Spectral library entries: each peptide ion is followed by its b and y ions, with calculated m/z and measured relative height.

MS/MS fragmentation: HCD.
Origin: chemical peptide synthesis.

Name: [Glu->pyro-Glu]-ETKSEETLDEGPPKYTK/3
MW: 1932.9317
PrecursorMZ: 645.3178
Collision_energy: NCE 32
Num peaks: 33
147.113 350 y1
213.087 100 b2
248.160 260 y2
318.689 50 y5 2+
341.182 110 b3
343.653 30 b6 2+
367.216 649 y6 2+
394.177 110 b7 2+
395.727 569 y7 2+
411.224 280 y3
428.214 300 b4
460.248 280 y8 2+
517.761 200 y9 2+
539.319 100 y4
557.257 340 b5
574.303 90 y10 2+
624.827 60 y11 2+
636.372 789 y5
686.299 440 b6
689.348 60 y12 2+
733.424 999 y6
787.347 689 b7
790.446 899 y7
797.386 170 y14 2+
843.896 40 b15 2+
894.420 40 b16 2+
900.431 140 b8
919.488 390 y8
1015.458 500 b9
1034.515 669 y9
1144.500 50 b10
1147.599 80 y10
1201.522 70 b11

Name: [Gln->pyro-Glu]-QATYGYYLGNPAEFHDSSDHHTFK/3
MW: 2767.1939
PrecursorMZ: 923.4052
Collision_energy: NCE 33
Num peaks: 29
147.113 110 y1
183.076 30 b2
284.124 130 b3
294.181 110 y2
395.229 200 y3
447.187 480 b4
504.209 999 b5
532.288 170 y4
605.765 30 y10 2+
667.272 190 b6
669.347 300 y5
743.821 50 y12 2+
784.374 30 y6
827.866 290 y14 2+
830.336 30 b7
871.406 30 y7
884.887 40 y15 2+
913.398 180 y16 2+
958.438 130 y8
969.940 120 y17 2+
1051.472 70 y18 2+
1073.465 160 y9
1161.514 30 y20 2+
1210.524 180 y10
1211.537 100 b11
1357.592 120 y11
1486.635 50 y12
1558.685 20 b14
1654.724 80 y14

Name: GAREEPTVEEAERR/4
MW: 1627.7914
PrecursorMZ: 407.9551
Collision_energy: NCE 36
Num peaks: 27
129.066 160 b2
143.087 10 b3 2+
166.114 360 y2 2+
175.119 679 y1
230.635 20 y3 2+
266.154 380 y4 2+
272.130 30 b5 2+
285.167 450 b3
320.656 100 b6 2+
330.675 480 y5 2+
331.220 230 y2
362.856 10 y9 3+
371.180 30 b7 2+
395.196 889 y6 2+
414.210 460 b4
444.730 929 y7 2+
460.263 40 y3
495.254 669 y8 2+
500.918 20 y12 3+
531.300 90 y4
543.252 999 b5
543.781 250 y9 2+
640.305 30 b6
660.342 70 y5
741.353 50 b7
789.385 80 y6
888.453 20 y7

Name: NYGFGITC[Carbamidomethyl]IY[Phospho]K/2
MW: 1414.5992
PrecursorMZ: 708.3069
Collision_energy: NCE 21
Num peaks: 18
147.113 110 y1
278.114 519 b2
335.135 290 b3
390.142 120 y2
482.203 210 b4
503.227 80 y3
539.225 40 b5
569.754 140 y9 2+
651.285 320 y10 2+
652.309 150 b6
663.257 120 y4
753.357 30 b7
764.305 450 y5
877.389 100 y6
913.387 40 b8
934.410 649 y7
1081.479 250 y8
1138.500 999 y9

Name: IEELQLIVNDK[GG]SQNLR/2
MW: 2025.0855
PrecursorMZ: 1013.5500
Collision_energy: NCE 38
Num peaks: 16
175.119 150 y1
243.134 659 b2
288.203 80 y2
372.177 639 b3
402.246 60 y3
485.261 170 b4
613.319 130 b5
617.337 160 y5
726.403 80 b6
859.474 649 y6
974.501 230 y7
1088.544 639 y8
1187.613 999 y9
1300.697 719 y10
1413.781 490 y11
1541.839 160 y12

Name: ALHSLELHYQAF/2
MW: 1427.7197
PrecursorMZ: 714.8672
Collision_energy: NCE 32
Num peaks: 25
166.086 300 y1
185.128 90 b2
237.123 90 y2
322.187 999 b3
326.177 20 b6 2+
365.182 120 y3
409.219 270 b4
451.248 789 b8 2+
522.303 100 b5
528.245 60 y4
532.780 260 b9 2+
596.809 460 b10 2+
622.807 370 y10 2+
632.328 170 b11 2+
651.346 370 b6
665.304 210 y5
764.430 380 b7
778.388 80 y6
901.489 230 b8
907.431 60 y7
1020.515 110 y8
1064.552 90 b9
1107.547 270 y9
1192.611 40 b10
1244.606 70 y10

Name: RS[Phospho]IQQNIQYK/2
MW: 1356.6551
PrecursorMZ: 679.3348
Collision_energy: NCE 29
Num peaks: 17
147.113 310 y1
310.176 999 y2
324.107 160 b2
404.179 140 b6 2+
438.235 330 y3
460.721 190 b7 2+
551.319 100 y4
565.249 170 b4
606.282 40 b9 2+
665.362 120 y5
693.308 120 b5
793.420 90 y6
807.351 350 b6
920.435 380 b7
1034.563 120 y8
1048.494 589 b8
1211.557 140 b9

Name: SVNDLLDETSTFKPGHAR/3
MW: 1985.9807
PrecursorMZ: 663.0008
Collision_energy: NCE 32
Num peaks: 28
175.119 90 y1
187.108 450 b2
246.156 60 y2
301.151 60 b3
333.196 10 y6 2+
383.215 30 y3
416.178 150 b4
440.236 50 y4
457.254 40 y8 2+
500.770 80 y9 2+
529.262 30 b5
537.289 999 y5
551.294 160 y10 2+
615.815 220 y11 2+
665.384 200 y6
673.328 500 y12 2+
729.870 619 y13 2+
786.412 260 y14 2+
812.453 150 y7
843.926 170 y15 2+
900.947 410 y16 2+
906.942 10 b17 2+
913.500 110 y8
1000.532 150 y9
1101.580 110 y10
1230.623 60 y11
1345.650 120 y12
1458.734 40 y13

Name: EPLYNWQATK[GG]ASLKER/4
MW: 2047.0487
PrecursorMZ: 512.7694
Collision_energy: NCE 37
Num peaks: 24
175.119 210 y1
227.103 20 b2
273.174 10 y4 2+
304.162 160 y2
316.690 30 y5 2+
352.208 40 y6 2+
432.257 220 y3
473.277 300 y7 2+
503.250 20 b4
523.801 380 y8 2+
545.341 190 y4
559.320 509 y9 2+
617.293 80 b5
623.349 100 y10 2+
632.373 649 y5
640.343 40 y15 3+
703.410 999 y6
716.389 90 y11 2+
773.410 60 y12 2+
803.372 20 b6
945.548 180 y7
1046.595 120 y8
1117.632 140 y9
1245.691 40 y10